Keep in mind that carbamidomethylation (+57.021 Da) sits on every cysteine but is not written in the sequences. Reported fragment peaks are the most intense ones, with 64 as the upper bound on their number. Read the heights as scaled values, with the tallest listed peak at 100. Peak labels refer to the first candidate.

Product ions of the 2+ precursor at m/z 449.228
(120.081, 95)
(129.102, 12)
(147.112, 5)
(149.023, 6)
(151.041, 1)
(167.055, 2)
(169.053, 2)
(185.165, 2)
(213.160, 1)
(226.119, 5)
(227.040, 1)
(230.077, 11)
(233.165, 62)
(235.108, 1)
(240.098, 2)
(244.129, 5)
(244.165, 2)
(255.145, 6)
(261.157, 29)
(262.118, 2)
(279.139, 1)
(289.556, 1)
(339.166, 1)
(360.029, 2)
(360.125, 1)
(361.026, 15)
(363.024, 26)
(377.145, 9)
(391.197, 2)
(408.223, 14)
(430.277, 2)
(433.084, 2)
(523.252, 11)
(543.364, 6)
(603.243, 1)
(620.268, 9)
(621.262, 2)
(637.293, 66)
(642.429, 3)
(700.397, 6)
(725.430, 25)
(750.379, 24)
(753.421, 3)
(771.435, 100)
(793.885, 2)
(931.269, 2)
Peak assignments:
147.112  y1
408.223  y3
523.252  y4
750.379  y6
261.157  b2
637.293  b5
129.102  y1-H2O
244.129  y2-NH3
391.197  y3-NH3
620.268  b5-NH3
233.165  a2
230.077  internal ND
262.118  internal FN
377.145  internal NDF
120.081  Imm-F
Proposed peptide: FLNDFNK [almost certain, 99%]
Elemental formula: C42H60N10O12
From protein: SET domain-containing protein 9 (SETD9, Q8NE22)
Taxon: Homo sapiens
Measured neutral mass: 896.441 Da
Order taken from the database: none

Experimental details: Sample source (organism): Homo sapiens. Ions fragmented via HCD.